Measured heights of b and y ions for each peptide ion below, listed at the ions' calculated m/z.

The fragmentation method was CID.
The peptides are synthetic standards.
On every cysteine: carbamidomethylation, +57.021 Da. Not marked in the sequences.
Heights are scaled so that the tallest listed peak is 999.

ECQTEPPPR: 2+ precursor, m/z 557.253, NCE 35
175.119 30 y1
272.172 30 y2
290.081 10 b2
369.224 60 y3
412.717 30 y7++
418.139 40 b3
466.277 999 y4
492.732 60 y8++
519.187 50 b4
595.320 90 y5
648.229 130 b5
696.367 60 y6
745.282 20 b6
824.426 40 y7
842.335 10 b7
939.388 30 b8

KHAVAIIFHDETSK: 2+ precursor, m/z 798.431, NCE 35
266.161 30 b2
335.193 30 y3
337.198 40 b3
432.198 30 y7++
436.267 50 b4
464.235 60 y4
507.304 50 b5
566.817 10 b10++
579.262 50 y5
580.801 10 y10++
620.388 110 b6
630.335 10 y11++
631.338 10 b11++
665.854 20 y12++
681.862 20 b12++
716.321 130 y6
725.378 170 b13++
733.472 110 b7
734.383 999 y13++
863.389 150 y7
880.540 70 b8
976.473 170 y8
1017.599 40 b9
1089.557 120 y9
1132.626 70 b10
1160.595 170 y10
1259.663 100 y11
1261.669 60 b11
1330.700 130 y12

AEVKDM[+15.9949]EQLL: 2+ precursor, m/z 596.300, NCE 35
201.087 70 b2
245.186 120 y2
300.155 60 b3
373.245 20 y3
410.181 20 b7++
428.250 40 b4
474.211 470 b8++
496.260 50 y8++
502.287 20 y4
530.753 999 b9++
543.277 30 b5
649.323 20 y5
690.313 60 b6
764.349 70 y6
819.355 90 b7
892.444 100 y7
947.414 410 b8
991.513 120 y8
1060.498 60 b9

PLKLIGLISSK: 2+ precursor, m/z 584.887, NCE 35
211.144 163 b2
234.145 58 y2
283.207 12 b5++
302.687 12 y6++
311.718 23 b6++
321.177 163 y3
339.239 314 b3
359.229 35 y7++
368.260 12 b7++
415.771 35 y8++
424.802 93 b8++
434.261 302 y4
452.323 500 b4
468.318 46 b9++
479.818 801 y9++
511.834 81 b10++
536.360 267 y10++
547.345 116 y5
565.407 488 b5
604.366 790 y6
622.429 81 b6
717.451 964 y7
735.513 163 b7
830.535 999 y8
848.597 232 b8
935.629 81 b9
958.630 593 y9
1022.661 105 b10
1071.714 81 y10